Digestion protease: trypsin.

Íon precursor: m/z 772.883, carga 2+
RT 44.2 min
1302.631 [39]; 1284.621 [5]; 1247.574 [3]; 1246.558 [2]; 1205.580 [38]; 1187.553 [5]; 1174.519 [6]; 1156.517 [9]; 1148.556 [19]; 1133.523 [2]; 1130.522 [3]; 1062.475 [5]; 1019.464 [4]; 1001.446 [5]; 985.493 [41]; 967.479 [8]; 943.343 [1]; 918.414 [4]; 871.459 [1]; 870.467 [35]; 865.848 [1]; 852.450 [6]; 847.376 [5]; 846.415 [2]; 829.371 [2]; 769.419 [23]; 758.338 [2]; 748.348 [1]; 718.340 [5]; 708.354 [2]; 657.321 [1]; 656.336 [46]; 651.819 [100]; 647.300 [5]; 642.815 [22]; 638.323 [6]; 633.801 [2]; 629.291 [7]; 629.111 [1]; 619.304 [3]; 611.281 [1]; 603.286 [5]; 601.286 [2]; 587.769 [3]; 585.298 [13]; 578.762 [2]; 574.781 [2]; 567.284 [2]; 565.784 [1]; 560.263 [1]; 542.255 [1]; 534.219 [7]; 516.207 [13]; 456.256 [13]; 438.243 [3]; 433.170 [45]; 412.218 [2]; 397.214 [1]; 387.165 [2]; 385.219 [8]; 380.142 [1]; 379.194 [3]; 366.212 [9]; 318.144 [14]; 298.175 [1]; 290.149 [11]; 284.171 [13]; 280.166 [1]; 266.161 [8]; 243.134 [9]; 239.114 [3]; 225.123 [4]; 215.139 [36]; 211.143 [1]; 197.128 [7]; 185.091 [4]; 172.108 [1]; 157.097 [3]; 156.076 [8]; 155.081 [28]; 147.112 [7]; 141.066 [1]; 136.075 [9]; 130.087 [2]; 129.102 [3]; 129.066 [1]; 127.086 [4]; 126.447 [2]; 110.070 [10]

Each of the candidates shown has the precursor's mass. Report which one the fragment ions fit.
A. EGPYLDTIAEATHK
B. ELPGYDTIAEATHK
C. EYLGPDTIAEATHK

Candidate B: ELPGYDTIAEATHK. Ion matches (b and y): 11 for A, 16 for B and 11 for C.

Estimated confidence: 0.99
What each peak is:
110.070  H immonium
127.086  int PG-CO
129.102  y1-H2O
130.087  y1-NH3
136.075  Y immonium
147.112  y1
155.081  int PG
211.143  int LP
215.139  a2
225.123  b2-H2O
239.114  int TH
243.134  b2
266.161  y2-H2O
284.171  y2
318.144  int PGY
379.194  b4-H2O
380.142  int YDT
385.219  y3
433.170  int PGYD
438.243  y4-H2O
456.256  y4
534.219  int PGYDT
542.255  b5-H2O
567.284  y5-H2O
574.781  y10^2+
585.298  y5
638.323  y6-H2O
642.815  y12-H2O^2+
647.300  int PGYDTI
651.819  y12^2+
656.336  y6
708.354  y13^2+
758.338  b7-H2O
769.419  y7
852.450  y8-H2O
870.467  y8
967.479  y9-H2O
985.493  y9
1148.556  y10
1205.580  y11
1284.621  y12-H2O
1302.631  y12